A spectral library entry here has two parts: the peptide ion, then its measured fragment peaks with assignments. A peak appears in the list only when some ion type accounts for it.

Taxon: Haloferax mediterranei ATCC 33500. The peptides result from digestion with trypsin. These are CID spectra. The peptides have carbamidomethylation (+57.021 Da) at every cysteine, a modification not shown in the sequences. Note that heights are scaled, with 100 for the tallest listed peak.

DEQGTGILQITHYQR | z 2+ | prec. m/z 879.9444
245.078 23 b2
303.178 30 y2
466.238 44 y3
665.368 25 y11++
683.304 40 b7-H2O
704.347 100 y5
757.897 33 y13++
814.394 35 b8
817.416 31 y6
870.929 32 p-H2O++
945.484 30 y7
1058.556 49 y8
How sure: almost certain, 99%